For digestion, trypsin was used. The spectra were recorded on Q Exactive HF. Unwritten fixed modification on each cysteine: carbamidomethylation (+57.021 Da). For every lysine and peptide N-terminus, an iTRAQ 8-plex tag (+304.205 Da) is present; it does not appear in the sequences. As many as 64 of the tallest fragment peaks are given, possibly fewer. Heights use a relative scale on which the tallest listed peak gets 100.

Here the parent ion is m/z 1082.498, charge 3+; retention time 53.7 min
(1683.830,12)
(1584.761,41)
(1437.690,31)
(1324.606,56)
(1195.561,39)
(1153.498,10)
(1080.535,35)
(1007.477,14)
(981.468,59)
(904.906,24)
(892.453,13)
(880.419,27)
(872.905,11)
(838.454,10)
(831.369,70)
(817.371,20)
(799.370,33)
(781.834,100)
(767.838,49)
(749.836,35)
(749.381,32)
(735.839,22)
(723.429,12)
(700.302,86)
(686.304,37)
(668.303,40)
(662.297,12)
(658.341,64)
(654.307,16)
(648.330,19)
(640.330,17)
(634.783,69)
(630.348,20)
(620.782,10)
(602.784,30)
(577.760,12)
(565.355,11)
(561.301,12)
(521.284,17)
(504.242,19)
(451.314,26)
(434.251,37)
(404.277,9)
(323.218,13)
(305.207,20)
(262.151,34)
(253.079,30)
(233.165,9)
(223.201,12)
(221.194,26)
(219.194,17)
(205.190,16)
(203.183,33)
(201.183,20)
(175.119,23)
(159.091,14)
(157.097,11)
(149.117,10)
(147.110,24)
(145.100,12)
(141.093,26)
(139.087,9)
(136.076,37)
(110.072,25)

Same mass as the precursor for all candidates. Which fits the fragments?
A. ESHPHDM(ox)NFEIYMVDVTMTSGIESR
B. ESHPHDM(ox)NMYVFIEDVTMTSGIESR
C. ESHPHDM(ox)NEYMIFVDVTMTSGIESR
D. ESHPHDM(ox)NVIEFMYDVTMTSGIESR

ESHPHDM(ox)NMYVFIEDVTMTSGIESR, option B. A count of matched b and y ions gives 17 for A, 25 for B, 17 for C and 17 for D.

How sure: 0.99
Annotated peaks:
110.072	imm. H
136.076	imm. Y
175.119	y1
262.151	y2
434.251	b1
504.242	b6^2
521.284	b2
561.301	y5
577.760	b7^2
630.348	a3
634.783	b8^2
640.330	b3-H2O
648.330	y6
658.341	b3
700.302	b9^2
749.381	y7
781.834	b10^2
831.369	b11^2
880.419	y8
892.453	b5
904.906	b12^2
981.468	y9
1007.477	b6
1080.535	y10
1195.561	y11
1324.606	y12
1437.690	y13
1584.761	y14
1683.830	y15